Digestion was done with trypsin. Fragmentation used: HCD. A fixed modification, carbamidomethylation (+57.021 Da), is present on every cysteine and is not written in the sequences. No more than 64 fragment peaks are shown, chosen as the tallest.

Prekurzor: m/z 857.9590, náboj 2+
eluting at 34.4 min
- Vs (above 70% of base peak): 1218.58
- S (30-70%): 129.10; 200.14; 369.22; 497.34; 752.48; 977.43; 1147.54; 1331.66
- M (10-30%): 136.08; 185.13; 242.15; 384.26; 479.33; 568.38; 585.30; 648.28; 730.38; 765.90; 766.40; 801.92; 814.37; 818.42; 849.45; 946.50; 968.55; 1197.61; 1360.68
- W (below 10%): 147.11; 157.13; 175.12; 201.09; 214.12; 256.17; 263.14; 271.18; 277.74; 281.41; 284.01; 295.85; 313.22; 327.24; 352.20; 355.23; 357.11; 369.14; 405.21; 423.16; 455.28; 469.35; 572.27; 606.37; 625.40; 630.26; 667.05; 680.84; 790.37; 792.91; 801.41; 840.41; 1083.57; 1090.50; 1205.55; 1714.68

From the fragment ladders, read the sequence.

Taking the precursor at m/z 857.9590 with its charge of 2+, we get a neutral mass of 1713.903 Da.

y ladder (C-terminus first), start = water + proton (19.018):
y1 175.12: +156.10 = R
y3 369.22: +194.10 = tentatively G + H, or P + P, order unknown
y5 585.30: +216.08 = tentatively D + T, or E + S, order unknown
y7 814.37: +229.07 = tentatively D + N, order unknown
y8 977.43: +163.06 = Y
y9 1090.50: +113.07 = L/I
y10 1147.54: +57.04 = G
y11 1218.58: +71.04 = A
y12 1331.66: +113.08 = L/I
Going from the last y ion to the whole peptide (MH+): 383.25 = a gap, left open

The b ions, taken from the N-terminus, build up from a proton (1.007):
b2 185.13: +184.12 = tentatively A + L/I, order unknown
b3 256.17: +71.04 = A
b4 384.26: +128.09 = K
b5 497.34: +113.08 = L/I
b6 568.38: +71.04 = A
b7 625.40: +57.02 = G

Combined: [gap 184.12]AKLAGLY[gap 229.07][gap 216.08][gap 194.10]R. These steps give only the mass of each gap. I and L are not distinguished.

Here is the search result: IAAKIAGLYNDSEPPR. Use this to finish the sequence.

184.12 = IA (calculated 184.121)
229.07 = ND (calculated 229.070)
216.08 = SE (calculated 216.075)
194.10 = PP (calculated 194.106)
The peptide's calculated mass is 1713.905 Da.

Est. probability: 99%
Explained peaks: y1 175.12, y3 369.22, y5 585.30, y7 814.37, y8 977.43, y9 1090.50, y10 1147.54, y11 1218.58, y12 1331.66, y13²⁺ 730.38, y14²⁺ 765.90, y15²⁺ 801.41, b2 185.13, b3 256.17, b4 384.26, b5 497.34, b6 568.38, b7 625.40, y3-NH3 352.20, y15-NH3²⁺ 792.91, b5-H2O 479.33, a2 157.13, a5 469.35, precursor-NH3²⁺ 849.45, AK internal 200.14, IAG internal 242.15, AAK internal 271.18, AKI internal 313.22, IAGL internal 355.23, AGLY internal 405.21, imm Y 136.08, y14²⁺+i 766.40